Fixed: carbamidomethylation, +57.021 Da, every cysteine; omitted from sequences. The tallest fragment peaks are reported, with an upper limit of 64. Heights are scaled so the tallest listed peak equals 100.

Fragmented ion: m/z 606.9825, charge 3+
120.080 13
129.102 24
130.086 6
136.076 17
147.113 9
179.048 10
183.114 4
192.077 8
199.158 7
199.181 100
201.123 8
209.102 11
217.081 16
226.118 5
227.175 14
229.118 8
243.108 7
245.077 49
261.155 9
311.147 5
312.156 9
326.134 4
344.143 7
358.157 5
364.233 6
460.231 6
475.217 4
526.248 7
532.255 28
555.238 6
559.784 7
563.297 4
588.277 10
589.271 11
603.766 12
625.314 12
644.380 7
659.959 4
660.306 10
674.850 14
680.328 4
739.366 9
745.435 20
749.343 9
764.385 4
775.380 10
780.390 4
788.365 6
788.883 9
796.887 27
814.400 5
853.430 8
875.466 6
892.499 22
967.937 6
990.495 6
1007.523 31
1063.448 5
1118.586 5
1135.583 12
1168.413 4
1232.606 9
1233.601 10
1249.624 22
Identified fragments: 147.113 = y1, 261.155 = y2, 644.380 = y5, 745.435 = y6, 892.499 = y7, 1007.523 = y8, 1135.583 = y9, 1249.624 = y10, 625.314 = y10^2, 674.850 = y11^2, 739.366 = y12^2, 796.887 = y13^2, 853.430 = y14^2, 227.175 = b2, 129.102 = y1-H2O, 130.086 = y1-NH3, 875.466 = y7-NH3, 990.495 = y8-NH3, 559.784 = y9-NH3^2, 1232.606 = y10-NH3, 788.365 = y13-NH3^2, 199.181 = a2, 201.123 = int. ID-CO, 217.081 = int. DE-CO, 229.118 = int. ID, 243.108 = int. NQ, 245.077 = int. DE, 326.134 = int. DEV-H2O, 344.143 = int. DEV, 358.157 = int. IDE, 120.080 = imm. F, 1233.601 = y10-NH3 13C
Peptide call: LIDEVNQDFTNRINK
Match confidence: near certain, 99%
Formula: C78H127N23O27 | Mass error: -0.8 ppm | Explained intensity: 67% | Backbone bonds with an ion: 12 of 14 | Species: Homo sapiens | Neutral mass: 1817.926 Da | Cleavage: one end was not made by the enzyme

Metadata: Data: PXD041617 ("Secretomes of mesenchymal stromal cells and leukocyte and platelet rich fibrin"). The sample material stems from Homo sapiens. Conditions of this sample: material: L-PRF conditioned medium; extract: conditioned medium, 3 kDa ultrafiltration. Digestion enzyme: trypsin. Instrument: LTQ Orbitrap Elite, HCD.